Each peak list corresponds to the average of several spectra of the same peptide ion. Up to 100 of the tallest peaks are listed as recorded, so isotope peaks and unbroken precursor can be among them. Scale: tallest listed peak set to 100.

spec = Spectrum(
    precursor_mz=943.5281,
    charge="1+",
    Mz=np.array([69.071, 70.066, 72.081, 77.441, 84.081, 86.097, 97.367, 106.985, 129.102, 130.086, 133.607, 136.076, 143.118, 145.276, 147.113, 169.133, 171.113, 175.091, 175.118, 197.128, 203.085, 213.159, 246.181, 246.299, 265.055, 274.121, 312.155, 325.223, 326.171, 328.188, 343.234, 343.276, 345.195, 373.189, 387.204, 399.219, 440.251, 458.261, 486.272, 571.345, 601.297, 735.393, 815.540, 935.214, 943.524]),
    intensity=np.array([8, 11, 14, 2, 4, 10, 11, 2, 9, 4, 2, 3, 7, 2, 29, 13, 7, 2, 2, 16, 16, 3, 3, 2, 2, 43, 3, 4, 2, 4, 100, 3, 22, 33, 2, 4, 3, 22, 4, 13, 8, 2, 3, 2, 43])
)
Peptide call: AMAVIDPVK (0.99)
Chemical formula: C42H74N10O12S
Share of listed intensity explained: 90%
Backbone bonds with an ion: 7 of 8
Taxon: Escherichia coli
Residues whose order the peaks leave open: A1-M2
Assigned peaks: 70.07 (immonium P); 72.08 (immonium V); 84.08 (immonium K-17); 86.10 (immonium L/I); 129.10 (y1-18); 143.12 (internal-AV-28); 147.11 (y1); 169.13 (internal-PV-28); 171.11 (internal-AV); 175.09 (a2); 197.13 (internal-PV); 203.09 (b2); 213.16 (internal-VI); 246.18 (y2); 274.12 (b3); 312.16 (internal-DPV); 325.22 (y3-18); 326.17 (internal-IDP); 328.19 (internal-VID); 343.23 (y3); 345.20 (a4); 373.19 (b4); 399.22 (internal-AVID); 440.25 (y4-18); 458.26 (y4); 486.27 (b5); 571.35 (y5); 601.30 (b6); 943.52 (precursor)

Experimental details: This one is from Escherichia coli. Fragmentation used: HCD.